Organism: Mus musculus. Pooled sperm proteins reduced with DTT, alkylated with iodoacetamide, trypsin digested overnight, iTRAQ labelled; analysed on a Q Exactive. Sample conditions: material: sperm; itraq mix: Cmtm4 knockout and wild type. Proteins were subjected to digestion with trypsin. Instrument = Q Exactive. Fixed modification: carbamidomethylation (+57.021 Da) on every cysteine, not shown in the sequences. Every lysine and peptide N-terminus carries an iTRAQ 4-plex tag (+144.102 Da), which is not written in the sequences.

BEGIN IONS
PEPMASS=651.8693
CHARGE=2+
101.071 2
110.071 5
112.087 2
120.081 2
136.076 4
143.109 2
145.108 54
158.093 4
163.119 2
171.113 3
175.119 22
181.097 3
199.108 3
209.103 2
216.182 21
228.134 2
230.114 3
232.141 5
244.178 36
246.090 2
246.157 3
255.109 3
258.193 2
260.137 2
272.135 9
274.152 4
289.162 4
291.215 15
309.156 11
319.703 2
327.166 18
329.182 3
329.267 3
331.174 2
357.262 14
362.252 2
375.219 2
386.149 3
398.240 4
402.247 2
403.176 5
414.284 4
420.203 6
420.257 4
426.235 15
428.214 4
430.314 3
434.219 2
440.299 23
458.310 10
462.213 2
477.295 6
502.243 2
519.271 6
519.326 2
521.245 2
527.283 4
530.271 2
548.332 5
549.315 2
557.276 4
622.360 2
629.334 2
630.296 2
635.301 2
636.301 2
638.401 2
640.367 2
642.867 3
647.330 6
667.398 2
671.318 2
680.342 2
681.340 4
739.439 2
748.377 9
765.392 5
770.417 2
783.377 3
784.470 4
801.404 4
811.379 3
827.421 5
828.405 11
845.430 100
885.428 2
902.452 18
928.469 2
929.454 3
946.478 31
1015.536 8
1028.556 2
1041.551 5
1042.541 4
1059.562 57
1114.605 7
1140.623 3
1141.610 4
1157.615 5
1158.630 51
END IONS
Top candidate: VLTPTQVMNR [secure]
Formula: C53[13C]3H99N16[15N]O16S | Calculated monoisotopic mass: 1301.7247 Da | Bonds covered: 9 of 9 | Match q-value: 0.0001 | Measured neutral mass: 1301.724 Da
Explained peaks:
mz,ion
101.071,Q immonium
112.087,R-NH3 immonium
145.108,whole tag
158.093,y1-NH3
171.113,internal-TP-CO
175.119,y1
181.097,internal-TP-H2O
199.108,internal-TP
216.182,a1
228.134,internal-QV
230.114,internal-TQ
244.178,b1
246.090,internal-MN
272.135,y2-NH3
289.162,y2
309.156,internal-PTQ-H2O
327.166,internal-PTQ
329.182,internal-TQV
329.267,a2
357.262,b2
403.176,y3-NH3
420.203,y3
426.235,internal-PTQV
428.214,internal-TPTQ
430.314,a3
440.299,b3-H2O
458.310,b3
502.243,y4-NH3
519.271,y4
557.276,internal-PTQVM
638.401,b5-H2O
642.867,precursor-H2O^2
647.330,y5
671.318,internal-PTQVMN
748.377,y6
784.470,b6
827.421,y7-H2O
828.405,y7-NH3
845.430,y7
928.469,y8-H2O
929.454,y8-NH3
946.478,y8
1041.551,y9-H2O
1042.541,y9-NH3
1059.562,y9